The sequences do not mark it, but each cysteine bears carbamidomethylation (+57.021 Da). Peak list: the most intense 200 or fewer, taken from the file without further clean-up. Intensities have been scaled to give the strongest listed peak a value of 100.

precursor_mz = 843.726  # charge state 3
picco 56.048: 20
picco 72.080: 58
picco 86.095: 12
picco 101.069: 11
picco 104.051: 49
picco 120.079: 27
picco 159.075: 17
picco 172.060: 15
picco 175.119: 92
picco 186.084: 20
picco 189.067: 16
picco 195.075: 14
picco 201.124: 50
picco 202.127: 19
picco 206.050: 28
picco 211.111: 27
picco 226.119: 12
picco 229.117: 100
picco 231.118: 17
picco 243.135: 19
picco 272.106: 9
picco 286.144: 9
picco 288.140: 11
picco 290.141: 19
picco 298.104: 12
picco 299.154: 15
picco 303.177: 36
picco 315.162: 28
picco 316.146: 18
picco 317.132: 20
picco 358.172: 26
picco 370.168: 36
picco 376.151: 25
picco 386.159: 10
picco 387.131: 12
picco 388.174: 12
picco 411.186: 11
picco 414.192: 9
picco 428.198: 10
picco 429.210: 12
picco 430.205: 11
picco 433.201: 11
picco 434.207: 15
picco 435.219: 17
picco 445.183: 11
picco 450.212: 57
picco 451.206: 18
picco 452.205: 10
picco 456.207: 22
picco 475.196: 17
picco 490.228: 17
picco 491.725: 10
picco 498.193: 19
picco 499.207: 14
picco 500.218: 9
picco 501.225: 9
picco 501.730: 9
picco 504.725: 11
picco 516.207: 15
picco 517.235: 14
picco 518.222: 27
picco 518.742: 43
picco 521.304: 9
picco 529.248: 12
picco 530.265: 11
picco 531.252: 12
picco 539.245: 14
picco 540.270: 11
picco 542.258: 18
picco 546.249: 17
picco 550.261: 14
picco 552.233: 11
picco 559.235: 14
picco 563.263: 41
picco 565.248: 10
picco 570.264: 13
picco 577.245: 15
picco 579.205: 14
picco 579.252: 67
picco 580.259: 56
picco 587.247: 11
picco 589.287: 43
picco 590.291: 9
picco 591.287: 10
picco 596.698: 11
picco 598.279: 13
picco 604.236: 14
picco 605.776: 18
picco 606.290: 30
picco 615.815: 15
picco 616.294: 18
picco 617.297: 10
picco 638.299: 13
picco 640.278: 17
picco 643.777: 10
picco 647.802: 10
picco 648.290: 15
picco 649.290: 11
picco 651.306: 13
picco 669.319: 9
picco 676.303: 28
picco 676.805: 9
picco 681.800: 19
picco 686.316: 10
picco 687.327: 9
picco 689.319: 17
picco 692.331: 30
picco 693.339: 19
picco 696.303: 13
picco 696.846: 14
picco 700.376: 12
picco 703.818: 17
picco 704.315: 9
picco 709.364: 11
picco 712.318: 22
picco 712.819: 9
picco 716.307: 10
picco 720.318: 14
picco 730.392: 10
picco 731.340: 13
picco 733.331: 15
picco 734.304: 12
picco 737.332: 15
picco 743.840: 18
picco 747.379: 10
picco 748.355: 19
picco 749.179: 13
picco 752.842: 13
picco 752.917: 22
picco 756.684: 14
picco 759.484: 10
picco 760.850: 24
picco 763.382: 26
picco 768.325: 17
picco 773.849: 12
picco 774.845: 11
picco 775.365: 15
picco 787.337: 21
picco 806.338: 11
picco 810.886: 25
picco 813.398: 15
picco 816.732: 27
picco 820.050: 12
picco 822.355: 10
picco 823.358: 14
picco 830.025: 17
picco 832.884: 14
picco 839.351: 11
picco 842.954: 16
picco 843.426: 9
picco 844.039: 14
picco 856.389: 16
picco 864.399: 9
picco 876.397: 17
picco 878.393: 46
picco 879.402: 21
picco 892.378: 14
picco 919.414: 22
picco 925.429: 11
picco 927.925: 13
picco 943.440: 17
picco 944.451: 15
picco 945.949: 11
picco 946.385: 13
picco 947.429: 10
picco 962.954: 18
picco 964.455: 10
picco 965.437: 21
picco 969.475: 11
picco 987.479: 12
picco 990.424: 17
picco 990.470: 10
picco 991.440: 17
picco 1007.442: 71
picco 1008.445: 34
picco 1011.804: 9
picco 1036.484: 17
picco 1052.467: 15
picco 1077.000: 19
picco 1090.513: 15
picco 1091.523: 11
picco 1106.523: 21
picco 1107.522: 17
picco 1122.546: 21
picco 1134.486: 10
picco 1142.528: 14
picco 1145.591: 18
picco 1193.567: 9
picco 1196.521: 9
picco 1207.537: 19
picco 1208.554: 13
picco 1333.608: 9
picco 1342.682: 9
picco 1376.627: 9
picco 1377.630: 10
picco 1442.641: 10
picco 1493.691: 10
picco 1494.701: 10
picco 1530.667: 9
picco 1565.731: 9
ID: EVMGTSAFAAATGQTVEDALEM(ox)QR
Probability: 99%
Modifications: oxidation on M22; Molecular formula: C104H169N29O40S2; Theoretical neutral mass: 2528.1523 Da; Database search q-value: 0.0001; From protein: Poly(3-hydroxyalkanoate) polymerase subunit PhaE (phaE, I3R9Z3); Residues: 106-129; Species: Haloferax mediterranei; Measured neutral mass: 2528.156 Da; Residues whose order the peaks leave open: E1-V2, M3-T5, T12-Q14
Marked peaks: y1 = 175.119, y2 = 303.177, y3 = 450.212, y4 = 579.252, y5 = 692.331, y6 = 763.382, y7 = 878.393, y8 = 1007.442, y9 = 1106.523, y10 = 1207.537, y13 = 1493.691, y18²⁺ = 962.954, b2 = 229.117, b5 = 518.222, b7 = 676.303, b8 = 823.358, b10 = 965.437, b11 = 1036.484, y8-CH4SO = 943.440, y8-NH3 = 990.424, y14-H2O²⁺ = 773.849, y21-NH3²⁺ = 1077.000, y22-NH3²⁺ = 1142.528, b2-H2O = 211.111, b5-H2O = 500.218, b6-H2O = 587.247, b9-H2O = 876.397, b10-H2O = 947.429, a2 = 201.124, a5 = 490.228, int(ATGQ) = 358.172, V immonium = 72.080, L/I immonium = 86.095, Q immonium = 101.069, M immonium = 104.051, F immonium = 120.079, y5 13C = 693.339, y7 13C = 879.402, y8-CH4SO 13C = 944.451, y8 13C = 1008.445, y9 13C = 1107.522, y13 13C = 1494.701

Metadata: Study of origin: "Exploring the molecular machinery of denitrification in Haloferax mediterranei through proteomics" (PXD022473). Sample source (organism): Haloferax mediterranei ATCC 33500. Sample conditions: strain: R-4 (ATCC 33500); material: membrane fraction (detergent micelles); genotype: wild type; treatment: anaerobic with 50 mM nitrate (denitrifying); time: 6 days anaerobic incubation; medium: 20% salt water with 0.5% yeast extract; extract: Triton X-100 solubilised membrane proteins; method: reversed-phase peptide LC, positive ESI QTOF, Auto MS/MS. The protein sample was treated with trypsin for digestion. The technique used to fragment the peptides was CID.